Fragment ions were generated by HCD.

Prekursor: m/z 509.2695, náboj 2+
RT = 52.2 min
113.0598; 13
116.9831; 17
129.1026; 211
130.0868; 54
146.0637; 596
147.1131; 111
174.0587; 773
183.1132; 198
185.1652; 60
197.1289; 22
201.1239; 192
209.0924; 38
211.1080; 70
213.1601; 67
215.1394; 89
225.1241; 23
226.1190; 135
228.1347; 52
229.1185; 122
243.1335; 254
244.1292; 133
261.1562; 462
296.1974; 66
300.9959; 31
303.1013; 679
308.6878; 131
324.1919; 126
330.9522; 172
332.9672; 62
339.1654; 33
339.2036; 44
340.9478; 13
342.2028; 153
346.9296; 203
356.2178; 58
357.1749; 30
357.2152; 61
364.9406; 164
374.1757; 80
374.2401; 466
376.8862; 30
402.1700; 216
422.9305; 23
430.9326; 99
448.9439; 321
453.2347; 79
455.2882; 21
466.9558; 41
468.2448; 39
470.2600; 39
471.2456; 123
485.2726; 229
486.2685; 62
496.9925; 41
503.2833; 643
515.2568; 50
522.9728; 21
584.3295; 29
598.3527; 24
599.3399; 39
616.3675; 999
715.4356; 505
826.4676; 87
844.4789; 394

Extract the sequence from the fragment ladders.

The neutral mass is 1016.524 Da for the 2+ precursor at m/z 509.2695.

With water plus a proton (19.018) as the starting point, the y ladder from the C-terminus reads:
y1 147.1131: +128.0953 = K
y2 261.1562: +114.0431 = N
y3 374.2401: +113.0839 = L/I
y4 503.2833: +129.0432 = E
y5 616.3675: +113.0842 = L/I
y6 715.4356: +99.0681 = V
y7 844.4789: +129.0433 = E
Between the last y ion and the whole peptide (MH+): 173.05 = M with the terminal +42.01

b-ion ladder, read starting at the N-terminus, from a single proton (1.007):
b1 174.0587: +173.0514 = M with the terminal +42.01
b2 303.1013: +129.0426 = E
b3 402.1700: +99.0687 = V
b4 515.2568: +113.0868 = L/I

Matched peptide: (+42.01)-MEVIELNK. Calculated mass: 1016.521 Da. The steps do not tell L from I, so the letters chosen there are not shown by the ladders.

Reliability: 99%
Peak identities: 129.1026: y1-H2O | 130.0868: y1-NH3 | 146.0637: a1 | 147.1131: y1 | 174.0587: b1 | 185.1652: internal VI-CO | 201.1239: internal EV-CO | 211.1080: internal EV-H2O | 213.1601: internal VI | 215.1394: internal IE-CO | 225.1241: internal IE-H2O | 228.1347: internal LN | 229.1185: internal EV | 243.1335: internal IE | 244.1292: y2-NH3 | 261.1562: y2 | 303.1013: b2 | 308.6878: y5++ | 324.1919: internal EVI-H2O | 339.1654: internal ELN-H2O | 342.2028: internal EVI | 356.2178: internal IEL | 357.1749: internal ELN | 357.2152: y3-NH3 | 374.1757: a3 | 374.2401: y3 | 402.1700: b3 | 455.2882: internal VIEL | 470.2600: internal IELN | 471.2456: internal EVIE | 485.2726: y4-H2O | 503.2833: y4 | 515.2568: b4 | 598.3527: y5-H2O | 599.3399: y5-NH3 | 616.3675: y5 | 715.4356: y6 | 826.4676: y7-H2O | 844.4789: y7